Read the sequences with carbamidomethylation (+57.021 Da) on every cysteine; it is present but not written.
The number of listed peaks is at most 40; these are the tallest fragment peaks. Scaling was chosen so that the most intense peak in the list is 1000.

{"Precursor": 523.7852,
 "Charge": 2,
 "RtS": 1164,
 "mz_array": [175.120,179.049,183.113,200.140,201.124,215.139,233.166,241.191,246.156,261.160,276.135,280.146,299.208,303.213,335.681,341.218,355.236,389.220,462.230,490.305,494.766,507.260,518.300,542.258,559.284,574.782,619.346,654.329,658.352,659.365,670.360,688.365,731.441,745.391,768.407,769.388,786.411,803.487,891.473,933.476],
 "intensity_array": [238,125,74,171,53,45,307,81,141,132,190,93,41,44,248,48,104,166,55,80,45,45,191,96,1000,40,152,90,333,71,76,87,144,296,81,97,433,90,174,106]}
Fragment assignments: 559.284 (y5) | 786.411 (y7) | 658.352 (y6) | 233.166 (a2) | 175.120 (y1) | 276.135 (internal FQ) | 389.220 (b3) | 246.156 (y2) | 261.160 (b2) | 933.476 (y8) | 769.388 (y7-NH3) | 542.258 (y5-NH3) | 280.146 (y5²⁺) | 768.407 (y7-H2O) | 462.230 (y4)
Peptide: IFQVPSEAR
Reliability: 0.99
Other possibilities: -
PTMs: none
Theoretical neutral mass: 1045.5556 Da
Error: +0.2 ppm
Intensity explained: 57%

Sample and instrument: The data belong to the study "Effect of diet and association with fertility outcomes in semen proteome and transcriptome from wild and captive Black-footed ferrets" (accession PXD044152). Source organism: Mustela nigripes. Digest: trypsin.